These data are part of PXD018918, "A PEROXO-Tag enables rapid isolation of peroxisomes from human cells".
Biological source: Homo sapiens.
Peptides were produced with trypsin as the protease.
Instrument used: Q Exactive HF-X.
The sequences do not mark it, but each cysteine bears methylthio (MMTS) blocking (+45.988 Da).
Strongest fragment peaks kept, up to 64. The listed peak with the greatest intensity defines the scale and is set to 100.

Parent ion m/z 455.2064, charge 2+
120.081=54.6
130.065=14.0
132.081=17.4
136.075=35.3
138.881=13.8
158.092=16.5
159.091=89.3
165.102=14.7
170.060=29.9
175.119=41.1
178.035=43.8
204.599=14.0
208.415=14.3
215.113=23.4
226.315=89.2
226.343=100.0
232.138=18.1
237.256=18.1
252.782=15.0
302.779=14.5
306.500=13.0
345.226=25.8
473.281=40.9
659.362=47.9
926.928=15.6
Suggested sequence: CTWQLGR [0.99]
Modified residues: only the fixed ones
Chemical formula: C38H60N12O10S2
Monoisotopic mass: 908.3997 Da
Protein match: Cystathionine beta-synthase (CBS, P35520)
Protein's organism: Homo sapiens
Neutral mass: 908.398 Da
Residues the ladder does not order: C1-T2
Ion assignments: y_1-NH3 at 158.092 | immonium W at 159.091 | y_1 at 175.119 | y_2-NH3 at 215.113 | y_2 at 232.138 | y_3 at 345.226 | y_4 at 473.281 | y_5 at 659.362